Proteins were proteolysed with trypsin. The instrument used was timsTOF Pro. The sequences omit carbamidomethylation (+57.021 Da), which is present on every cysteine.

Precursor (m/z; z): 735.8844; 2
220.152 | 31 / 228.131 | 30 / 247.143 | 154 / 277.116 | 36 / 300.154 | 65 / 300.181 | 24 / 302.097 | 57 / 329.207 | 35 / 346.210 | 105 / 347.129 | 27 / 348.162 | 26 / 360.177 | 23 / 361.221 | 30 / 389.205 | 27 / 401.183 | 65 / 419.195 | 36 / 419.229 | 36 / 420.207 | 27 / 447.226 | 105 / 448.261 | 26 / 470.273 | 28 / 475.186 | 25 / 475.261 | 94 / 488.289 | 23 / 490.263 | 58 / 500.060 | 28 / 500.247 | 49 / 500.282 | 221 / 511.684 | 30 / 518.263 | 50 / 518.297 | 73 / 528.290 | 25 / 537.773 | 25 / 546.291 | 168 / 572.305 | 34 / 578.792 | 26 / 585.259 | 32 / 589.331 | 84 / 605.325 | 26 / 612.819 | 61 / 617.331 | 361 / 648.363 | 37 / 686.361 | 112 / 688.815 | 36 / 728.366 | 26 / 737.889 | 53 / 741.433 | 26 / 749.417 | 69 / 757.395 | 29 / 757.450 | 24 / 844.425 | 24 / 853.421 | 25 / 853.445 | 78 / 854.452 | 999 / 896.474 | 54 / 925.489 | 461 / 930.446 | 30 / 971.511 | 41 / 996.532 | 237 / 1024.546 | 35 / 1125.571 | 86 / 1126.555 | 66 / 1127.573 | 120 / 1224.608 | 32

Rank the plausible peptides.
FVVEAAPAWPVER, strong

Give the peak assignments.
854.45 y7; 925.49 y8; 617.33 b6; 996.53 y9; 500.28 y4; 546.29 b5; 247.14 b2; 686.36 y5; 346.21 b3; 475.26 b4; 1125.57 y10; 589.33 a6; 518.30 a5; 300.15 internal-VEA; 612.82 y11 2+; 971.51 b9; 757.40 y6; 528.29 b5-H2O

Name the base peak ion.
m/z 854.452 = y7; the last 7 residues (PAWPVER), charge 1+.

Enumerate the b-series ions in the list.
b2, b3, b4, b5, b6 and b9.

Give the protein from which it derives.
Ribonuclease, CafA family (CCNA_02426, A0A0H3C9R2), residues 335 to 347.

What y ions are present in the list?
y4, y5, y6, y7, y8, y9, y10 and y11.